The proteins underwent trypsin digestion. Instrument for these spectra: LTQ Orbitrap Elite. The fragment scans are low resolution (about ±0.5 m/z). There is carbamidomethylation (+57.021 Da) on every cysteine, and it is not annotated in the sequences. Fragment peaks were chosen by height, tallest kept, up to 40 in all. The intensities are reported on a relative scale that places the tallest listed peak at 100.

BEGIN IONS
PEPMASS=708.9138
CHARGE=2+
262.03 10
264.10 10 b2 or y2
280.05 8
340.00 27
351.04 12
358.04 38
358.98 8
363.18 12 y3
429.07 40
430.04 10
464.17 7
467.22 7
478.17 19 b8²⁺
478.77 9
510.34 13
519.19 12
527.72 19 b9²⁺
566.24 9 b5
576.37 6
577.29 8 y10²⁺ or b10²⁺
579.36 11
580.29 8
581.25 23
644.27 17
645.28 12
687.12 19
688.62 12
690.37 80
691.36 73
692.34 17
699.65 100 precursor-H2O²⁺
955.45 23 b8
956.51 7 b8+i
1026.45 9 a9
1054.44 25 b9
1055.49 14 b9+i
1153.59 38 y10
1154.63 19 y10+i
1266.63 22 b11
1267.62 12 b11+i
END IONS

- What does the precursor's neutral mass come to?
  Subtract 1.00728 from the m/z and multiply the result by 2: 1415.813 Da.

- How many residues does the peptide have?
  12 residues in total.

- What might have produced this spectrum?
  R(+6)TNSTFNQVVLK(+4) [98%]

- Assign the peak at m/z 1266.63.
  The peak at m/z 1266.63 is the ion b11, which here means the first 11 residues (RTNSTFNQVVL), charge 1+.

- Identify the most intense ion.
  At m/z 699.65 the ion is precursor-H2O²⁺, which denotes the whole peptide after loss of water.

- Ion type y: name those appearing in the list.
  y3 and y10.

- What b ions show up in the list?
  b5, b8, b9 and b11.